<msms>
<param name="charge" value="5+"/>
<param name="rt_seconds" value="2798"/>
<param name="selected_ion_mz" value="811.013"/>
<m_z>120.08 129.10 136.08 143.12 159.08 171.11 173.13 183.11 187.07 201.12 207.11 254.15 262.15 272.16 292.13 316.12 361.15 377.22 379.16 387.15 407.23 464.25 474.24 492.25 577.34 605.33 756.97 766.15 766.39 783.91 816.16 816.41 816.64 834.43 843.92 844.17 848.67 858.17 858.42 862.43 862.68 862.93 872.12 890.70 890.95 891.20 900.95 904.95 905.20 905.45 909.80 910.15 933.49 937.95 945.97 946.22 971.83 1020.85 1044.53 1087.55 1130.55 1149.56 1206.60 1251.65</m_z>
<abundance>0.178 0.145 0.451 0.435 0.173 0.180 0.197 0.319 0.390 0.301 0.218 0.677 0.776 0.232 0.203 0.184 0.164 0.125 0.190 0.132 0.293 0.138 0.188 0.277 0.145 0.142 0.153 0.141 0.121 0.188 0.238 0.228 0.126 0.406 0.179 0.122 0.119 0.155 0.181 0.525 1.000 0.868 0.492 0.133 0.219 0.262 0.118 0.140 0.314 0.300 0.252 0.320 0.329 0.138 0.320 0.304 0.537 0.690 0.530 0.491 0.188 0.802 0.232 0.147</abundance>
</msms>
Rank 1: LSAYGIGEEAFDAIIAGLKEKGHTAMSERGDLTLEDSR
Posterior probability: 90%
Theoretical neutral mass: 4050.0004 Da; Explained intensity: 59%; Bonds covered: 15 of 37; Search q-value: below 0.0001; Species: Nitratidesulfovibrio vulgaris; Measured neutral mass: 4050.029 Da
Peak annotations: 120.08 = Imm-F, 136.08 = Imm-Y, 143.12 = int. GI-CO, 159.08 = int. SA, 171.11 = int. GI, 173.13 = a2, 183.11 = b2-H2O, 187.07 = int. GE, 201.12 = b2, 254.15 = b3-H2O, 262.15 = y2, 272.16 = b3, 292.13 = int. AYG, 316.12 = int. GEE, 379.16 = int. SAYG, 387.15 = int. GEEA, 464.25 = a5, 474.24 = b5-H2O, 492.25 = b5, 577.34 = a6, 605.33 = b6, 816.41 = y7-NH3, 834.43 = y23^3, 872.12 = y24^3, 909.80 = y25^3, 933.49 = y26^3, 937.95 = y17^2, 971.83 = y27^3, 1020.85 = y28^3, 1044.53 = y29^3, 1087.55 = y30^3, 1130.55 = y20^2, 1149.56 = y32^3, 1206.60 = y22-H2O^2

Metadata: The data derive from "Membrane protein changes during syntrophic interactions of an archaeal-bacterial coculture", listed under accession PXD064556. Species listed for the study: Nitratidesulfovibrio vulgaris str. Hildenborough and Methanococcus maripaludis S2. Conditions of this sample: material: whole cells; medium: CCMA medium, anaerobic, 37 °C; time: stationary phase. The peptides result from digestion with trypsin. Instrument: Orbitrap Exploris 480, HCD.